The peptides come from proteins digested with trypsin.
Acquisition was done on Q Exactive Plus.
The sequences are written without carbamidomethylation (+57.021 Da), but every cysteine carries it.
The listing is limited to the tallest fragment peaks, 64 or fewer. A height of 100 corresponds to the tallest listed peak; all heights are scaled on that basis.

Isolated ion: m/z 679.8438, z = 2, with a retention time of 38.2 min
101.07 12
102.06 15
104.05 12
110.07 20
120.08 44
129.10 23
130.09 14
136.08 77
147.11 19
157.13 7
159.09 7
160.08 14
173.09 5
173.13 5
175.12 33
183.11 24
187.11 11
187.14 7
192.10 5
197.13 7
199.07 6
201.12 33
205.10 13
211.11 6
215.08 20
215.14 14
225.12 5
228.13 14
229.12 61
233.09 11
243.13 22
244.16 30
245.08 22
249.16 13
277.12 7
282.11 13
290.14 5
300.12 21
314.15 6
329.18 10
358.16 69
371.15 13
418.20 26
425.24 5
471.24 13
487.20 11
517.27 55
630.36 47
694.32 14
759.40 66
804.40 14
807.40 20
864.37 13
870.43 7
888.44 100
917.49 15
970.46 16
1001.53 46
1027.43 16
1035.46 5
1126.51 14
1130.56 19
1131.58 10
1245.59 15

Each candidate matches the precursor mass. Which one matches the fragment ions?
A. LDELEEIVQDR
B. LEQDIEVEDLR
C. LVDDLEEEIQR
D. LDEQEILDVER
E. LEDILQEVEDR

Option A: LDELEEIVQDR.

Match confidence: 99%
Assignments: imm Q at 101.07 | imm E at 102.06 | y1 at 175.12 | a2 at 201.12 | b2-H2O at 211.11 | internal EL-CO at 215.14 | internal EL-H2O at 225.12 | internal VQ at 228.13 | b2 at 229.12 | internal EL at 243.13 | internal DE at 245.08 | y2 at 290.14 | b3 at 358.16 | y3 at 418.20 | b4 at 471.24 | internal DELE at 487.20 | y4 at 517.27 | y5 at 630.36 | y6 at 759.40 | y7-H2O at 870.43 | y7 at 888.44 | y8 at 1001.53 | y9 at 1130.56 | y10 at 1245.59